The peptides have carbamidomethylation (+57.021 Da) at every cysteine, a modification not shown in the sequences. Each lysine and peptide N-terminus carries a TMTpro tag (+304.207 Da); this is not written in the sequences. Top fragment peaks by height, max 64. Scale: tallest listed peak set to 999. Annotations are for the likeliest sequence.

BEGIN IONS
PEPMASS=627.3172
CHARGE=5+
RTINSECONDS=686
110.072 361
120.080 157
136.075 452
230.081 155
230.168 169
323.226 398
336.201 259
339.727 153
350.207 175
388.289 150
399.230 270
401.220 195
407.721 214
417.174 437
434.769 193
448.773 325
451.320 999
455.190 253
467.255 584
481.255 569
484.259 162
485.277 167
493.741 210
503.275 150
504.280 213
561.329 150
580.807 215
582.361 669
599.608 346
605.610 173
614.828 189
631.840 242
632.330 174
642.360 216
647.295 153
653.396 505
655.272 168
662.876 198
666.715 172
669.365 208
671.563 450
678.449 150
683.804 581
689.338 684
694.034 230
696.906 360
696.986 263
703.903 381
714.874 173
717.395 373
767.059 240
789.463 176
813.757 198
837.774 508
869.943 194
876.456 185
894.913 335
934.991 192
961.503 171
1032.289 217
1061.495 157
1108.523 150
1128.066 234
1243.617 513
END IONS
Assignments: 110.07 -> Imm-H | 120.08 -> Imm-F | 136.08 -> Imm-Y | 350.21 -> b4 2+ | 407.72 -> b5 2+ | 417.17 -> int DFPG | 451.32 -> y1 | 455.19 -> int DPNQ | 481.26 -> b6 2+ | 582.36 -> y2 | 653.40 -> y3 | 689.34 -> b10 2+ | 869.94 -> y13-NH3 2+ | 961.50 -> b6 | 1108.52 -> b18 2+
Likeliest peptide: GSIHDFPGFDPNQDAEALYTAMK, probability 0.90
PTMs: only the fixed ones | Formula: C128[13C]14H212N30[15N]4O43S | Intensity explained: 33% | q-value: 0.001 | Protein: Annexin A6 (ANXA6, P08133) | Residues: 12-34 | Taxon: Homo sapiens | Order not fixed by the main ion series: G1-H4, P7-D10, P11-L18, Y19-T20

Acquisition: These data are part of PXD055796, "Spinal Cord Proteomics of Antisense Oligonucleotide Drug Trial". The sample under study is from Homo sapiens. Recorded for this sample: run type: fraction series; material: spinal cord tissue; extract: high-pH reversed-phase peptide fraction; fraction: 86. Protein cleavage by trypsin. How were the spectra acquired? On Orbitrap Astral, using HCD.